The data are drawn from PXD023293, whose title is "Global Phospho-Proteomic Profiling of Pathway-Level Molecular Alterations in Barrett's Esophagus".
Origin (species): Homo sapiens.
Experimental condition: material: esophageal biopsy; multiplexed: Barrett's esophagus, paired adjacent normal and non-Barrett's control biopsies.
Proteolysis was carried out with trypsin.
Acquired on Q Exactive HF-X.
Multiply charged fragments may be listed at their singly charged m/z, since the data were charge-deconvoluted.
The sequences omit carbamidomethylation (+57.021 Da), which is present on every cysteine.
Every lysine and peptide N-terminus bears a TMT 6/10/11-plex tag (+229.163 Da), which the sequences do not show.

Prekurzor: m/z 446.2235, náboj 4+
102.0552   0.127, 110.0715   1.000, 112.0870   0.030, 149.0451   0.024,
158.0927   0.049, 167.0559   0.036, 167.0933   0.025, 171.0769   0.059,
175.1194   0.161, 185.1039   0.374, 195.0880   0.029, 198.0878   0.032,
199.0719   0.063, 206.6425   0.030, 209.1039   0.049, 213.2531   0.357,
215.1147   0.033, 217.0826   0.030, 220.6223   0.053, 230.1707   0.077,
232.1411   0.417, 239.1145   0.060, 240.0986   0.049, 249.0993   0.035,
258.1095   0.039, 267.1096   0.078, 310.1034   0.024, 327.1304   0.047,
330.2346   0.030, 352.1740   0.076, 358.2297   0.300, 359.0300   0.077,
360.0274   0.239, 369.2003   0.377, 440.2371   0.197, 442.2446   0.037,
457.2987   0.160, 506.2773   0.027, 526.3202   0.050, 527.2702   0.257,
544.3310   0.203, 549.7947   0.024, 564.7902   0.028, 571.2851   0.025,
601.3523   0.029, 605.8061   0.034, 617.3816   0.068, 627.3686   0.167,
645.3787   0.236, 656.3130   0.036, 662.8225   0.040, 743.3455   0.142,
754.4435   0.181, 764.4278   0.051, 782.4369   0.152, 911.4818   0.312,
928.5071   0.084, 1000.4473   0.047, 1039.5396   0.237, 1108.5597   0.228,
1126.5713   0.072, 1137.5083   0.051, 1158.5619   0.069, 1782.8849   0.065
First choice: QVSTHEQSESAHGR (0.99)
PTMs: only the fixed ones | Elemental formula: C69[13C]4H117N24[15N]O27 | Calculated mass: 1780.8655 Da | Cleavages seen: 13 of 13 | Source protein: Filaggrin (FLG, P20930) | Stretches of unproven order: none
Fragment annotation:
- 102.0552: imm E
- 110.0715: imm H
- 112.0870: imm R-NH3
- 158.0927: y1-NH3
- 167.0933: int. HG-CO
- 175.1194: y1
- 185.1039: y3^2
- 195.0880: int. HG
- 199.0719: int. SE-H2O
- 209.1039: int. AH
- 215.1147: y2-NH3
- 217.0826: int. SE
- 220.6223: y4^2
- 230.1707: whole tag
- 232.1411: y2
- 239.1145: int. TH
- 240.0986: int. EQ-H2O
- 249.0993: int. HE-H2O
- 258.1095: int. EQ
- 267.1096: int. HE
- 330.2346: a1
- 352.1740: y3-NH3
- 358.2297: b1
- 369.2003: y3
- 440.2371: y4
- 457.2987: b2
- 526.3202: b3-H2O
- 527.2702: y5
- 544.3310: b3
- 617.3816: a4
- 627.3686: b4-H2O
- 645.3787: b4
- 656.3130: y6
- 662.8225: b10-H2O^2
- 743.3455: y7
- 754.4435: a5
- 764.4278: b5-H2O
- 782.4369: b5
- 911.4818: b6
- 1000.4473: y9
- 1039.5396: b7
- 1108.5597: b8-H2O
- 1126.5713: b8
- 1137.5083: y10